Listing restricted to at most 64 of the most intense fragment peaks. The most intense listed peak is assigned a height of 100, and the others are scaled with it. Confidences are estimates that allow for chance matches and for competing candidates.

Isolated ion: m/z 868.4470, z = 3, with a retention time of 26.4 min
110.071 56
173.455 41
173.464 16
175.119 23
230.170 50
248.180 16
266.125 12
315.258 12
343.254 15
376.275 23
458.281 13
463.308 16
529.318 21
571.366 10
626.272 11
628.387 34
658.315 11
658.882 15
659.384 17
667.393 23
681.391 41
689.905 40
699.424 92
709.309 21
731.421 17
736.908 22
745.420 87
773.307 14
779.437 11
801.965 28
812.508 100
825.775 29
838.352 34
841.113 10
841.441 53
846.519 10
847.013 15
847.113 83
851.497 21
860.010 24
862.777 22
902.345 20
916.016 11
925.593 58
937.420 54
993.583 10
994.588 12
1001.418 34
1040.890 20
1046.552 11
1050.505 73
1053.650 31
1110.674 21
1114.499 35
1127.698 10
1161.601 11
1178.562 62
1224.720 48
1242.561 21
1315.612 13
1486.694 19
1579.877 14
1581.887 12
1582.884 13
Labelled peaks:
175.12 → y1
626.27 → y4
773.31 → y5
902.35 → y6
1001.42 → y7
1114.50 → y8
1242.56 → y9
343.25 → b1
529.32 → b3
628.39 → b4
699.42 → b5
812.51 → b6
925.59 → b7
1053.65 → b8
1110.67 → b9
1224.72 → b10
681.39 → b11^2
745.42 → b12^2
801.97 → b13^2
851.50 → b14^2
916.02 → b15^2
709.31 → y5-CH4SO
838.35 → y6-CH4SO
937.42 → y7-CH4SO
1050.51 → y8-CH4SO
1178.56 → y9-CH4SO
1486.69 → y12-CH4SO
736.91 → b12-NH3^2
315.26 → a1
847.11 → parent-CH4SO^3
862.78 → parent-NH3^3
266.13 → internal HQ
110.07 → immonium H
230.17 → whole tag
Proposed sequence: [TMT6plex]-LGEVALLQGNHQIVEM[Oxidation]C[Carbamidomethyl]YQR
Chance of being right: 99%
Not ruled out: none
PTMs: a TMT 6/10/11-plex tag on the N-terminus, oxidation on M16 and carbamidomethylation on C17
Intensity explained: 71%
From protein: Coatomer subunit alpha (COPA, P53621)
Location: 677-696
Taxon: Homo sapiens
Stretches of unproven order: G2-E3, C17-Q19

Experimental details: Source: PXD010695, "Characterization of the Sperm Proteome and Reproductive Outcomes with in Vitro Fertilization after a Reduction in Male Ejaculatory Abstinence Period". In terms of species, the sample is from Homo sapiens. Sample details: material: sperm from semen; clinical group: normal. Cleaved with trypsin. The fragmentation method was HCD, and the measurements were made on Orbitrap Fusion.